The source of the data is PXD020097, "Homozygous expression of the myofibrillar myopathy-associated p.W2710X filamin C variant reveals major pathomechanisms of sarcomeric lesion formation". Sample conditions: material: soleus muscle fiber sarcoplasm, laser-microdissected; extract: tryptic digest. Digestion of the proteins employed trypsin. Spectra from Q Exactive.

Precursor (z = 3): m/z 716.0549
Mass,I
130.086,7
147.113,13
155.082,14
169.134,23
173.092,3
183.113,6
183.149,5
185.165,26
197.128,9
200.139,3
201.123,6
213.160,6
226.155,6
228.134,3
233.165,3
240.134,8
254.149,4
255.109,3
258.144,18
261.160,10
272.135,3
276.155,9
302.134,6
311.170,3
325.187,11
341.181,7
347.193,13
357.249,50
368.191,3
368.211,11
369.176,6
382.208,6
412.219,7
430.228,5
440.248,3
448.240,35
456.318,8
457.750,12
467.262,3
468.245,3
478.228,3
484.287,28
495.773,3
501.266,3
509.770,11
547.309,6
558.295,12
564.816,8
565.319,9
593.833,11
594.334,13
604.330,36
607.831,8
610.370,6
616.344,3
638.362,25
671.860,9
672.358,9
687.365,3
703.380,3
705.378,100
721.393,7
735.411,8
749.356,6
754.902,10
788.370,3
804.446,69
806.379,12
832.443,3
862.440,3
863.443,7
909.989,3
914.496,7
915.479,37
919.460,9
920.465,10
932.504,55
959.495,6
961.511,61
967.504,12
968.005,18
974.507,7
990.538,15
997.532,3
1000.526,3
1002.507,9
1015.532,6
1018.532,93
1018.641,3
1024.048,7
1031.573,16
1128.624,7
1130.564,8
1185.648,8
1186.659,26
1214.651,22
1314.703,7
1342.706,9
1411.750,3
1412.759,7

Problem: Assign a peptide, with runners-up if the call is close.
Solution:
1. VLDRPGPPEGPVQVTGVTAEK [firm, 99%]

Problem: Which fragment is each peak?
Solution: 147.113 (y1+) | 276.155 (y2+) | 347.193 (y3+) | 448.240 (y4+) | 547.309 (y5+) | 604.330 (y6+) | 705.378 (y7+) | 804.446 (y8+) | 932.504 (y9+) | 1031.573 (y10+) | 1128.624 (y11+) | 564.816 (y11++) | 1185.648 (y12+) | 1411.750 (y14+) | 754.902 (y15++) | 909.989 (y18++) | 967.504 (y19++) | 1024.048 (y20++) | 213.160 (b2+) | 484.287 (b4+) | 638.362 (b6+) | 735.411 (b7+) | 368.211 (b7++) | 961.511 (b9+) | 1018.532 (b10+) | 509.770 (b10++) | 558.295 (b11++) | 1214.651 (b12+) | 607.831 (b12++) | 1342.706 (b13+) | 671.860 (b13++) | 721.393 (b14++) | 1000.526 (b20++) | 130.086 (y1-NH3+) | 258.144 (y2-H2O+) | 430.228 (y4-H2O+) | 687.365 (y7-H2O+) | 914.496 (y9-H2O+) | 915.479 (y9-NH3+) | 457.750 (y9-H2O++) | 1015.532 (y20-NH3++) | 467.262 (b4-NH3+) | 311.170 (b6-NH3++) | 185.165 (a2+) | 610.370 (a6+) | 990.538 (a10+) | 1186.659 (a12+) | 155.082 (int PG) | 169.134 (int PV-CO) | 173.092 (int TA) | 183.113 (int VT-H2O) | 197.128 (int PV) | 200.139 (int VQ-CO) | 201.123 (int VT) | 228.134 (int VQ) | 254.149 (int GPV) | 272.135 (int DR) | 302.134 (int TAE) | 325.187 (int PVQ) | 382.208 (int GPVQ) | 478.228 (int PGPPE) | 565.319 (y11++ iso1) | 672.358 (b13++ iso1) | 968.005 (y19++ iso1)

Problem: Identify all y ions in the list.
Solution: y1, y2, y3, y4, y5, y6, y7, y8, y9, y10, y11, y12, y14, y15, y18, y19 and y20.

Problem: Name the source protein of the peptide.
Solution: Titin (Ttn, A2ASS6), residues 25504 to 25524.